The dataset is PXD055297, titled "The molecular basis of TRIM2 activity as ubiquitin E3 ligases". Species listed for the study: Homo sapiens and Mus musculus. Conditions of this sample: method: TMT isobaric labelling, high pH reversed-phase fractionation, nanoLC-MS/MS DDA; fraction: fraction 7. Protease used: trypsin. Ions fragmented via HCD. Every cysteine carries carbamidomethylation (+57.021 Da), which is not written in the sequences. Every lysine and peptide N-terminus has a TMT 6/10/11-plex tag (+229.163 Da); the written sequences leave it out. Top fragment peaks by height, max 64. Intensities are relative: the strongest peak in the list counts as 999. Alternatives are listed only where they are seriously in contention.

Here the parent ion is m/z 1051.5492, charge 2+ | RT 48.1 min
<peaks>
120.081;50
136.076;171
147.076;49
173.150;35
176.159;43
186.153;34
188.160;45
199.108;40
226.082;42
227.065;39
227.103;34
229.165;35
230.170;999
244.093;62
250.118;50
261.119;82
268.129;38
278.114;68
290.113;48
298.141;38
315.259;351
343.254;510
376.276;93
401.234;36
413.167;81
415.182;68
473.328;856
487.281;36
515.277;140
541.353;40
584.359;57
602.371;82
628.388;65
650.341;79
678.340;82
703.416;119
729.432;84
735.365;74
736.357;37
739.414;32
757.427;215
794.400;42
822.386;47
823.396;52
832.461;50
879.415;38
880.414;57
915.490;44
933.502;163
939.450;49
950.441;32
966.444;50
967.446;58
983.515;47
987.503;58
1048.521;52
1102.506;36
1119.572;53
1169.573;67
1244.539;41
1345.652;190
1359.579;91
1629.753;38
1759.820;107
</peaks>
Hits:
1. LPTSEPEADTETEPK	confident
Mods: only the fixed ones
Chemical formula: C85[13C]8H150N18[15N]2O34
Monoisotopic mass: 2101.0832 Da
Precursor error: +0.3 ppm
Explained intensity: 71%
Backbone bonds with an ion: 12 of 14
Protein: Histone-lysine N-methyltransferase SETD2 (Setd2, E9Q5F9)
Organism: Mus musculus
Observed mass: 2101.084 Da
Order taken from the database: P2-T3, P6-E7
Marked peaks: 230.170 is tag ion; 473.328 is y2; 343.254 is b1; 315.259 is a1; 757.427 is b5; 1345.652 is y10; 933.502 is y6; 703.416 is y4; 1759.820 is y14; 376.276 is y1; 729.432 is a5; 602.371 is y3; 413.167 is int PEAD; 415.182 is int PTSE; 1169.573 is b9; 628.388 is b4; 880.414 is y14++; 584.359 is y3-H2O; 1119.572 is y8; 823.396 is y13-NH3++; 1048.521 is y7; 832.461 is y5; 983.515 is b7; 915.490 is y6-H2O; 199.108 is int PT; 541.353 is b3; 298.141 is int PEA; 1629.753 is b13; 227.103 is int EP; 739.414 is b5-H2O